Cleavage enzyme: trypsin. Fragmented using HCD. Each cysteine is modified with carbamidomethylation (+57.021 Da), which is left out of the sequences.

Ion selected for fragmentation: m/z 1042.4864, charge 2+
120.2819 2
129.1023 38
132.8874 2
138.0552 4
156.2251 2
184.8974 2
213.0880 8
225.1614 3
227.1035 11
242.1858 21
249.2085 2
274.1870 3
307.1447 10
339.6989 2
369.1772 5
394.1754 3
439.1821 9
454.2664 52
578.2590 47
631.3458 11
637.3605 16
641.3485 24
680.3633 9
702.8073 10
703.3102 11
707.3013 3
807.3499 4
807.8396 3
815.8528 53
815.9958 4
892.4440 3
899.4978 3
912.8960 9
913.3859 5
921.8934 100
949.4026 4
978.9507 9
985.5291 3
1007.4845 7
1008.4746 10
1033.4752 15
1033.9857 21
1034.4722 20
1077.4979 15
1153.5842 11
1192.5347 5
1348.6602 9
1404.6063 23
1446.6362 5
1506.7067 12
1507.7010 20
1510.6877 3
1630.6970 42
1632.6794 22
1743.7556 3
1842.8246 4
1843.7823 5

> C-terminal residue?
That is lysine (K).

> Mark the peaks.
y(2) +CK at 307.1447; y(3) +S at 394.1754; y(5) +PS at 578.2590; y(6) +E at 707.3013; y(8) +NQ at 949.4026; y(9) +K at 1077.4979; y(10) +D at 1192.5347; y(12) +PD at 1404.6063; y(12)²⁺ at 702.8073; y(14) +PE at 1630.6970; y(14)²⁺ at 815.8528; y(16)²⁺ +PD at 921.8934; b(2) +LK at 242.1858; b(4) +PD at 454.2664; b(6) +PE at 680.3633; b(8) +PD at 892.4440; b(13) at 1506.7067; y(1)-H2O at 129.1023; y(14)-NH3²⁺ at 807.3499; y(16)-H2O²⁺ at 912.8960; y(16)-NH3²⁺ at 913.3859; b(2)-NH3 at 225.1614; parent-H2O²⁺ at 1033.4752; internal-PD at 213.0880; internal-PE at 227.1035; internal-PDPE at 439.1821; y(12)²⁺ isotope at 703.3102; parent-H2O²⁺ isotope at 1033.9857; b(13) isotope at 1507.7010

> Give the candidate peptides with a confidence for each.
1. LKPDPEPDDKNQEPSSCK - 0.99

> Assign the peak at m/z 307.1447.
The signal at m/z 307.1447 corresponds to y(2), namely the last 2 residues (CK), charge 1+.

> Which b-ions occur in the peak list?
b2, b4, b6, b8 and b13.

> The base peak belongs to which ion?
m/z 921.8934 is due to y(16)²⁺, that is, the last 16 residues (PDPEPDDKNQEPSSCK), charge 2+.